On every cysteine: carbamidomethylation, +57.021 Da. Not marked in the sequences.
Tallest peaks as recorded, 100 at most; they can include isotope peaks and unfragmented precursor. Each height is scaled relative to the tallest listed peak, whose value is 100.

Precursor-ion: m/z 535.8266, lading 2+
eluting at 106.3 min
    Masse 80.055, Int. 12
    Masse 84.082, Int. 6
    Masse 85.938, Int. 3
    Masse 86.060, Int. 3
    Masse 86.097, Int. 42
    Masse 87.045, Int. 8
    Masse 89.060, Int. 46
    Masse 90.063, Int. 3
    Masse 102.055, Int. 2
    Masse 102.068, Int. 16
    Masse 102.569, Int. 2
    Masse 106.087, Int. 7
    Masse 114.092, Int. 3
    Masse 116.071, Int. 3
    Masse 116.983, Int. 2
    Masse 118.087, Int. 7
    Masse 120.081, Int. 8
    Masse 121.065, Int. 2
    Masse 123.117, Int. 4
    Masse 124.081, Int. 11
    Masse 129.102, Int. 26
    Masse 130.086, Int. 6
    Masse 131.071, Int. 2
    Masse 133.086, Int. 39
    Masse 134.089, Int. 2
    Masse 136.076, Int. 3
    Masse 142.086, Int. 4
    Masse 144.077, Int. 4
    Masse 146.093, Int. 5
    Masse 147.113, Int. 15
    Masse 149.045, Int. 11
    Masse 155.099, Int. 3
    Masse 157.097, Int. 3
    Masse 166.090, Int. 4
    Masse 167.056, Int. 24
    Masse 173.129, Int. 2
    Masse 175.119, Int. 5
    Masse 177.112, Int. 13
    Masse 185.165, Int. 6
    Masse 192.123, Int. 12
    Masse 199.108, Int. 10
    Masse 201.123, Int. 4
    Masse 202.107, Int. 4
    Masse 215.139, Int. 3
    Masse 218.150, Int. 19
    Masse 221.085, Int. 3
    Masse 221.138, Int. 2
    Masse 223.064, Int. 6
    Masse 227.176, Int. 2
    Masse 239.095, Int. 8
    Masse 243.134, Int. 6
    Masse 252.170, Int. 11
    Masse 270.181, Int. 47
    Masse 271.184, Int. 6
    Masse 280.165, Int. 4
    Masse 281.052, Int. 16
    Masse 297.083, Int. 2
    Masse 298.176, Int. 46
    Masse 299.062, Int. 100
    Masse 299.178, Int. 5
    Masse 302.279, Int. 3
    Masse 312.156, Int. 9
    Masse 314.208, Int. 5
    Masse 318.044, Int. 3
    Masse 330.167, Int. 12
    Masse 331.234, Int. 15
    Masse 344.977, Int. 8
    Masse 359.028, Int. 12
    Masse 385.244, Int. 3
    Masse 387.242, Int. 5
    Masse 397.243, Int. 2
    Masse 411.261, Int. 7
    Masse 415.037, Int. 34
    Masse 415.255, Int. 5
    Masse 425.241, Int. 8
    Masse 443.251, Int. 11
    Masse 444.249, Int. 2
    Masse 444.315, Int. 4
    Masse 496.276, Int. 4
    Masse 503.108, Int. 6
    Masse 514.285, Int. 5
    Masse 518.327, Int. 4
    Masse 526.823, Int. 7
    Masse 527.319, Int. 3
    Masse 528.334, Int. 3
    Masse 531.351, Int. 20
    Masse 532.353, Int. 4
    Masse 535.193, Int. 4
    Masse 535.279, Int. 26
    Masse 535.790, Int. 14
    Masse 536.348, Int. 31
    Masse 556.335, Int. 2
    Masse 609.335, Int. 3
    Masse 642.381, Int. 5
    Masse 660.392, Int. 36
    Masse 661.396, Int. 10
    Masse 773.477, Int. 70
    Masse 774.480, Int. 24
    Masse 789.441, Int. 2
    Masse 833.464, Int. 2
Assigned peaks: 147.113 is y1 +K; 218.150 is y2 +A; 331.234 is y3 +L; 444.315 is y4 +L; 531.351 is y5 +S; 660.392 is y6 +E; 773.477 is y7 +I; 387.242 is y7++; 142.086 is b1 +[Formyl]-I; 199.108 is b2 +G; 298.176 is b3 +V; 411.261 is b4 +I; 129.102 is y1-H2O; 130.086 is y1-NH3; 201.123 is y2-NH3; 314.208 is y3-NH3; 642.381 is y6-H2O; 280.165 is b3-H2O; 114.092 is a1; 270.181 is a3; 526.823 is precursor-H2O++; 312.156 is internal IES-H2O; 330.167 is internal IES; 385.244 is internal SLLA; 443.251 is internal IESL; 84.082 is immonium K-NH3; 86.097 is immonium L/I; 102.055 is immonium E; 271.184 is a3 iso1; 299.178 is b3 iso1; 532.353 is y5 iso1; 661.396 is y6 iso1; 774.480 is y7 iso1
Call: [Formyl]-IGVIESLLAK
ID confidence: probable, 85%
Monoisotopic mass: 1069.6383 Da | Share of listed intensity explained: 44% | Bonds covered: 9 of 9 | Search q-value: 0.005 | Organism: Ectocarpus siliculosus | Order not shown by the fragments: none

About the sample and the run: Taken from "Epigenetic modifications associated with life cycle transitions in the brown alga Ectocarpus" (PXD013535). In terms of species, the sample is from Ectocarpus siliculosus. The protein sample was treated with trypsin for digestion. How were the spectra acquired? On Q Exactive HF-X, using HCD.